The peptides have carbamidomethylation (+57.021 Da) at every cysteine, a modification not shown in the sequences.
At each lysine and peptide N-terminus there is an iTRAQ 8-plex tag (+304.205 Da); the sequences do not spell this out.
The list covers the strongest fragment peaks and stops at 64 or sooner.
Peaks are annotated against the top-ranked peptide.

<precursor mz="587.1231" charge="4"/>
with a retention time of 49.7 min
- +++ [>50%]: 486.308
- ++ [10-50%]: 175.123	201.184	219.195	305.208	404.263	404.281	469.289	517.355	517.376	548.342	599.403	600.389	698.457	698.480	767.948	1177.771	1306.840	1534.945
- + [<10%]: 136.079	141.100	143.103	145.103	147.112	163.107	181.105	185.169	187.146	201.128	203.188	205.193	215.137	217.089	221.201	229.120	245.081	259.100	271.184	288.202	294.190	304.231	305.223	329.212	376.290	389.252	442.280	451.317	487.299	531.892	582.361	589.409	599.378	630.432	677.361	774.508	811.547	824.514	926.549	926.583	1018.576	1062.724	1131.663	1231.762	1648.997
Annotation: 486.308 (y4) | 1534.945 (b8) | 404.281 (b1) | 698.457 (y6) | 1177.771 (b5) | 1306.840 (b6) | 599.378 (y5) | 926.583 (y8) | 389.252 (y3) | 811.547 (y7) | 824.514 (b9 2+) | 774.508 (int(LLKD)) | 288.202 (y2) | 376.290 (a1) | 229.120 (int(LD)) | 582.361 (y5-NH3)
Assignment: VLLKDELDIVIPTIR
Match confidence: 99%
Alternatives: none in contention
PTMs: only the fixed ones
Molecular formula: C94[13C]14H189N25[15N]2O29
Calculated mass: 2344.4555 Da
Bond coverage: 10 of 14
Order not shown by the fragments: L2-D5, I14-R15

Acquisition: In terms of species, the sample is from Arachis hypogaea. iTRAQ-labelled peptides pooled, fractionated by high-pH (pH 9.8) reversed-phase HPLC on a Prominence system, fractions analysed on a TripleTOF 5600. Conditions of this sample: run type: fraction series; material: shell; extract: high-pH reversed-phase peptide fraction; itraq channels: mixed treatment conditions. Digestion protease: trypsin. MS used: TripleTOF 5600.